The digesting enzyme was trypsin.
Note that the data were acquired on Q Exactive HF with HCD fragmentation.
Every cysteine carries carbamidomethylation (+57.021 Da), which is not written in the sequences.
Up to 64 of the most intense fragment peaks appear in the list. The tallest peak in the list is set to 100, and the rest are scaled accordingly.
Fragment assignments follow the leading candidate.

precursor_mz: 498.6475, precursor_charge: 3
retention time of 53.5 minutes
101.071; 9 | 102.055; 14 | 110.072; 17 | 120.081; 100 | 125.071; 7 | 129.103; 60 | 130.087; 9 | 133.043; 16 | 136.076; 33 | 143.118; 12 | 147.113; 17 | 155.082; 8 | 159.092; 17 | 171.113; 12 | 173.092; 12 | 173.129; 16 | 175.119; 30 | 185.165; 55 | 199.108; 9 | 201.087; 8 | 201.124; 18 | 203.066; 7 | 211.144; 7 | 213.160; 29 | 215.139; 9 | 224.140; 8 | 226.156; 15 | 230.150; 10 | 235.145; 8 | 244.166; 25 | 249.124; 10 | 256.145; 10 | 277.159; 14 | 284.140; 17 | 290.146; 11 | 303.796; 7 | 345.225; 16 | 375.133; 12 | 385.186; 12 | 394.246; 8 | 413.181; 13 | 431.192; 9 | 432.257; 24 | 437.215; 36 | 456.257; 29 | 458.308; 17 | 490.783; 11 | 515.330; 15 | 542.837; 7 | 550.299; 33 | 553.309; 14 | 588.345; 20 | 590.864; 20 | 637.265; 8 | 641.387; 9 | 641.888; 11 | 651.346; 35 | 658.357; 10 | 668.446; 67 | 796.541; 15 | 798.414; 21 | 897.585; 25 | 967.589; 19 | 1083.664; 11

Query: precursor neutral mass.
1492.921 Da, found by subtracting 1.00728 from the m/z and multiplying the difference by 3.

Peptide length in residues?
The peptide is 13 residues long.

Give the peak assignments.
- immonium W, 159.092
- y1, 175.119
- a2, 185.165
- b2, 213.160
- y3, 345.225
- internal TPW, 385.186
- y10+++, 394.246
- y4, 458.308
- y10++, 590.864
- y11++, 641.387
- y11++ M+1, 641.888
- y6, 668.446
- y7, 796.541
- y8, 897.585
- y9, 1083.664

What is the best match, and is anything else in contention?
LVTPWTKPIIIGR (secure, 99%)